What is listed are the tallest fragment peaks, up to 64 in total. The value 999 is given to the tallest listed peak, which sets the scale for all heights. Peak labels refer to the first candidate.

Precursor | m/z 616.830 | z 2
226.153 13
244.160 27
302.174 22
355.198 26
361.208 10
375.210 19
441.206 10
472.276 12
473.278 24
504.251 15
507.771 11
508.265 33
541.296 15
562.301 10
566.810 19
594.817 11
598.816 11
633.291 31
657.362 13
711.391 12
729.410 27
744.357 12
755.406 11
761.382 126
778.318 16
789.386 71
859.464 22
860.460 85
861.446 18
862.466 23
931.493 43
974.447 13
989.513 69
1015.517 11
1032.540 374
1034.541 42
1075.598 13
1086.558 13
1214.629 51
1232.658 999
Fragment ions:
375.210 y3
504.251 y4
633.291 y5
761.382 y6
860.460 y7
931.493 y8
1032.540 y9
302.174 b3
472.276 b5
729.410 b7
989.513 b9
1086.558 b10
744.357 y6-NH3
1015.517 y9-NH3
507.771 y9-H2O++
508.265 y9-NH3++
355.198 b4-H2O
711.391 b7-H2O
1232.658 prec
Best match: TVTAVKEEMPK (very strong)
PTMs: none; Chemical formula: C53H93N13O18S; Share of listed intensity explained: 81%; Backbone bonds with an ion: 9 of 10; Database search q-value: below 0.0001; From protein: Multicopper oxidase, type 3 (Fjoh_3078, A5FFC4)

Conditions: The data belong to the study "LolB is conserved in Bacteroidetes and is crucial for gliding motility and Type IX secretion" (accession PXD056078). The origin of the sample is Flavobacterium johnsoniae. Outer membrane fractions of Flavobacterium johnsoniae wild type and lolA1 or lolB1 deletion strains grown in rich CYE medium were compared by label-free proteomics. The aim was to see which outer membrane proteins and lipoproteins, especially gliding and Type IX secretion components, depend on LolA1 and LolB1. The proteins underwent trypsin digestion. Spectrometer: timsTOF Pro.